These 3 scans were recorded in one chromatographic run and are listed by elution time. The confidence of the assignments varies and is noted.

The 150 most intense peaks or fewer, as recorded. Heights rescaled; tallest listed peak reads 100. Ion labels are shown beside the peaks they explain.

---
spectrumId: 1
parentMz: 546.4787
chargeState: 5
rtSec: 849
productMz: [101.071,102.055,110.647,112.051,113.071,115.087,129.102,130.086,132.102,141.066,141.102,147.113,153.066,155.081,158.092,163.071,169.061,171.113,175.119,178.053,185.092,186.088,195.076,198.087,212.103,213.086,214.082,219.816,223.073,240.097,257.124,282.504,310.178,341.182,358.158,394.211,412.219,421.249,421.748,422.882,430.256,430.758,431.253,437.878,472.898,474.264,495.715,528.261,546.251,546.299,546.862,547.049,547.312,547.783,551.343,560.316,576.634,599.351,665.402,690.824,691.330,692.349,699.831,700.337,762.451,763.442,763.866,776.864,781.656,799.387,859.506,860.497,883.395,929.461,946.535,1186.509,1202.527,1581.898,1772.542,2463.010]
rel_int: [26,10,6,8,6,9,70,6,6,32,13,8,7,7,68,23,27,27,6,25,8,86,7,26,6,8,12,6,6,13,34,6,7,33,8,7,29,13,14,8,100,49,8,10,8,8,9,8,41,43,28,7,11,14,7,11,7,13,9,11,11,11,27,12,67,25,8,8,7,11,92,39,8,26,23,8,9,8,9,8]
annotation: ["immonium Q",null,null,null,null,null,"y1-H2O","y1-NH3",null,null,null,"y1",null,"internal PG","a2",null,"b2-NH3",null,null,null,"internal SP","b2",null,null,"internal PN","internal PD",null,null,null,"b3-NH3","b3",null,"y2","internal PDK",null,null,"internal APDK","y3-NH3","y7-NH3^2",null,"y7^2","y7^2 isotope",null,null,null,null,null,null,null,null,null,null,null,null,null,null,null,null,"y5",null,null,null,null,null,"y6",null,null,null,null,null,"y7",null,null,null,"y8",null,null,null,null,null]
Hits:
  NAAPDKAPGSGDRVSGSSQSPPNLKYK, 90%

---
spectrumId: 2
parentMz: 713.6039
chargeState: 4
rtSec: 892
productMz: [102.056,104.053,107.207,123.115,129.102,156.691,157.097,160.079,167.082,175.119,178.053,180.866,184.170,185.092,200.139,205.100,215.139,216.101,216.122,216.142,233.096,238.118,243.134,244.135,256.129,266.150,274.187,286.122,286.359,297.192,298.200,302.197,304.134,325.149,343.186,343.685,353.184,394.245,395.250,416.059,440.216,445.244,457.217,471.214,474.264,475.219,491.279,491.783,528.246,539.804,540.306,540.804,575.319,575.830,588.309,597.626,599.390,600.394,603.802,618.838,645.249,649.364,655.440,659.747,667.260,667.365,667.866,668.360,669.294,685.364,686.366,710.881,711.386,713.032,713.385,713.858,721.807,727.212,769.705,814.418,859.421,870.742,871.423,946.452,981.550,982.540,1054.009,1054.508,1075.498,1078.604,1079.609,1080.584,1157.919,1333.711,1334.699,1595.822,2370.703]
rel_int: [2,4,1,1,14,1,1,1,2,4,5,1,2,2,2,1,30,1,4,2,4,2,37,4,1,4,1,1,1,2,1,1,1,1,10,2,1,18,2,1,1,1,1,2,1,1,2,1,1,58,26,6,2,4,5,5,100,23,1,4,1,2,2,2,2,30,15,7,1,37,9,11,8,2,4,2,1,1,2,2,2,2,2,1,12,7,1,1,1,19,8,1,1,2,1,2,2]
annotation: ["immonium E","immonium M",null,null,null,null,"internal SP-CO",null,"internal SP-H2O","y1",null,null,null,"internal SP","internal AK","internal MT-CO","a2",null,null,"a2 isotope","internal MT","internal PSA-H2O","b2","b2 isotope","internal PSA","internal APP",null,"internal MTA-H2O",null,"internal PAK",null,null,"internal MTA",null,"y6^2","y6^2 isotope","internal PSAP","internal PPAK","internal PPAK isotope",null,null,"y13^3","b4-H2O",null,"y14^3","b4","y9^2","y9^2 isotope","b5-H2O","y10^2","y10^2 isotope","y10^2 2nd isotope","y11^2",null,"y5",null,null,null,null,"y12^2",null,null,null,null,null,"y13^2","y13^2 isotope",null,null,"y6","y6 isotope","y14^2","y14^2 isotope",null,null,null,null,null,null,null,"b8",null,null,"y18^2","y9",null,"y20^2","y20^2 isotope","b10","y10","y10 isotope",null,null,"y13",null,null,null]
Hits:
  LEMTAAKNTN(deam)NNQSPSAPPAKPPSTQR, 50%
  LEMTAAKNTNNN(deam)QSPSAPPAKPPSTQR, 15%
  LEMTAAKNTNN(deam)NQSPSAPPAKPPSTQR, 15%
  LEMTAAKNTNNNQ(deam)SPSAPPAKPPSTQR, 10%

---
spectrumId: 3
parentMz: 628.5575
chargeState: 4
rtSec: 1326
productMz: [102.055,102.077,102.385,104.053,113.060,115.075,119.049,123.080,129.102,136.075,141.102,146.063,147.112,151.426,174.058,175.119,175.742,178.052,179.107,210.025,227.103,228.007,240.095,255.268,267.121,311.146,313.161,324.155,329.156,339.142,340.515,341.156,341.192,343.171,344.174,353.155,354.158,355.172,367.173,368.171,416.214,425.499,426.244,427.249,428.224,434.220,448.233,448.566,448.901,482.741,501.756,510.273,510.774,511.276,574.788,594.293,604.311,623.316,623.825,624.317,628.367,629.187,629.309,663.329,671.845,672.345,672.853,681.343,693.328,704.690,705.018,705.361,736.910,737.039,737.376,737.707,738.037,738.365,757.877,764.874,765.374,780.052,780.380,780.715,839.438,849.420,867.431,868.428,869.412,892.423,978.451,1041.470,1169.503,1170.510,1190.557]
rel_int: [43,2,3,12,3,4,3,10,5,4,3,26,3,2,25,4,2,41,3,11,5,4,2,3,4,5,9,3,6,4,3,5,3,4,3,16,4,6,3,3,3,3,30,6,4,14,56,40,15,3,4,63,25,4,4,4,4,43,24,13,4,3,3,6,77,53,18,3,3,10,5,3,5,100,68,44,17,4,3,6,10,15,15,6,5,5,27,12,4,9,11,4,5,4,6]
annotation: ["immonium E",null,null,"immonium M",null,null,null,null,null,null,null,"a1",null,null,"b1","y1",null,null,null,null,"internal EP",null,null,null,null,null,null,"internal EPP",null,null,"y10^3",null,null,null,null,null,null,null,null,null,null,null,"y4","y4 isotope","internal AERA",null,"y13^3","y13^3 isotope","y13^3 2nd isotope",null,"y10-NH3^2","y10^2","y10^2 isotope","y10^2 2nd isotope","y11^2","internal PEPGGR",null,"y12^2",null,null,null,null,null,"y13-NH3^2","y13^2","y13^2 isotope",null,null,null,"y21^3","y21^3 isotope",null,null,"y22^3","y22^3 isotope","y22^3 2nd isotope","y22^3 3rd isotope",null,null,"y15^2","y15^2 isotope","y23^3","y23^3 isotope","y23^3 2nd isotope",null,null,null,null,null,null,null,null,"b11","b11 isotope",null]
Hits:
  (ac)-MEPAERAGVGEPPEPGGRPEPGPR, 90%

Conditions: The analysed material came from Homo sapiens. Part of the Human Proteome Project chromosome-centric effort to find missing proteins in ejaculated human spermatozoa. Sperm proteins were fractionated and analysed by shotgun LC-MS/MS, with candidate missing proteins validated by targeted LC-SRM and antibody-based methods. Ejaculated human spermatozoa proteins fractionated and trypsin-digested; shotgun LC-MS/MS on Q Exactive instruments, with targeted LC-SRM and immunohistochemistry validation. Sample conditions: material: ejaculated spermatozoa. The digestion used trypsin. The fragments were produced by HCD.